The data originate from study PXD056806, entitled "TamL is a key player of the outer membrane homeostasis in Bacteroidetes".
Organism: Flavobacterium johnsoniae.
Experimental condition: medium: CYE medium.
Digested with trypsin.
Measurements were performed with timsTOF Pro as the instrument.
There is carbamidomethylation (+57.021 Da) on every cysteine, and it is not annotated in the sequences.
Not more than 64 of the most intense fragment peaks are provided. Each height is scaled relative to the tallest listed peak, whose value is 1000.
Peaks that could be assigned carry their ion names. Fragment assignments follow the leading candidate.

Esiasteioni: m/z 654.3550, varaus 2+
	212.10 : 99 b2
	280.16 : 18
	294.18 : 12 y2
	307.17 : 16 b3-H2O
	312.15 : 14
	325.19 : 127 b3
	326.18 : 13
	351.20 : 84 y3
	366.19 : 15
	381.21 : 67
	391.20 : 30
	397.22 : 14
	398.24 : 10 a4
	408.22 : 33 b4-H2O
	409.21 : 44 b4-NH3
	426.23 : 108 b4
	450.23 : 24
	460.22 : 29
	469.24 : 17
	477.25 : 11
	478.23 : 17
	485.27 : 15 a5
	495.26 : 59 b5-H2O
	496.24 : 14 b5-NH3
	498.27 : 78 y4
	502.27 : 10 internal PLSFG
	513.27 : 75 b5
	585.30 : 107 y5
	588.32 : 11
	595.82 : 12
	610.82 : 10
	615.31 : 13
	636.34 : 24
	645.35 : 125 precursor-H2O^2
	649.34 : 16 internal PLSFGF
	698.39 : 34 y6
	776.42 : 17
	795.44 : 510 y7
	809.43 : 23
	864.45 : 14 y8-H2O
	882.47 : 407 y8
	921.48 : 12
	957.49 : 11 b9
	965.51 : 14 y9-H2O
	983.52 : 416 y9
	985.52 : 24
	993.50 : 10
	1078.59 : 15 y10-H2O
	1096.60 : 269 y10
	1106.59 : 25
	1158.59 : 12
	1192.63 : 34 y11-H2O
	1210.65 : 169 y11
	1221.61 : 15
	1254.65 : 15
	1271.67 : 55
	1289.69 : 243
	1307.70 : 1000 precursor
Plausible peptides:
1. PNLTSPLSFGFK (almost certain, 99%)
Modifications: none; Elemental formula: C62H94N14O17; Monoisotopic mass: 1306.6921 Da; Precursor error: +2.5 ppm; Intensity explained: 83%; Bonds covered: 10 of 11; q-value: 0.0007; Termini: one end was not made by the enzyme; Order not fixed by the main ion series: F11-K12